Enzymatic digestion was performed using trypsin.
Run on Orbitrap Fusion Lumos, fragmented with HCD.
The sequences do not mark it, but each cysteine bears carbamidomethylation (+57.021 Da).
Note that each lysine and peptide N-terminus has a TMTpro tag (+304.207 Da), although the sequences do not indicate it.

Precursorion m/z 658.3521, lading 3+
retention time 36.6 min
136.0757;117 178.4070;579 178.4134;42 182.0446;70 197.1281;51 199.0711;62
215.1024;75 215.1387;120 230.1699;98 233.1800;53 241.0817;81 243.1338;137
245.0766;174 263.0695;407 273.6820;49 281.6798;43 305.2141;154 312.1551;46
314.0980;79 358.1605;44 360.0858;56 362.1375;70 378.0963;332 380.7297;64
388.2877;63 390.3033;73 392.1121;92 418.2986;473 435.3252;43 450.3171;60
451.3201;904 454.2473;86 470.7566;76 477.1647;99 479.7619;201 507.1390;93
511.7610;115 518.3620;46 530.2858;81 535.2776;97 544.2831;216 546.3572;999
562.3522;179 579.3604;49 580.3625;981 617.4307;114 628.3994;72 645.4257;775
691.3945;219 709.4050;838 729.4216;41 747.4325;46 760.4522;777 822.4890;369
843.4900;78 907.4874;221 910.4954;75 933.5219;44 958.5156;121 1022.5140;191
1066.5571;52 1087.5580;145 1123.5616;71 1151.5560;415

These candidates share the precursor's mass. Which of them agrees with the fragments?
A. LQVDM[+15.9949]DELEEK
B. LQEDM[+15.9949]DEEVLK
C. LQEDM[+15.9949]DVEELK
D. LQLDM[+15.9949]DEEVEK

It's A: LQVDM[+15.9949]DELEEK.

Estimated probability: 0.99
Explained peaks: 215.10 (int. VD), 215.14 (int. EL-CO), 243.13 (int. EL), 245.08 (int. DE), 263.07 (int. DM[+15.9949]), 281.68 (y2-H2O++), 305.21 (tag ion), 358.16 (int. DEL), 362.14 (int. VDM[+15.9949]), 378.10 (int. DM[+15.9949]D), 390.30 (a1), 392.11 (int. M[+15.9949]DE), 418.30 (b1), 451.32 (y1), 477.16 (int. VDM[+15.9949]D), 507.14 (int. DM[+15.9949]DE), 518.36 (a2), 546.36 (b2), 562.35 (y2-H2O), 580.36 (y2), 617.43 (a3), 628.40 (b3-NH3), 645.43 (b3), 691.39 (y3-H2O), 709.41 (y3), 760.45 (b4), 822.49 (y4), 843.49 (b5-CH4SO), 907.49 (b5), 933.52 (y5-H2O), 958.52 (b6-CH4SO), 1022.51 (b6), 1066.56 (y6), 1087.56 (b7-CH4SO), 1123.56 (a7), 1151.56 (b7)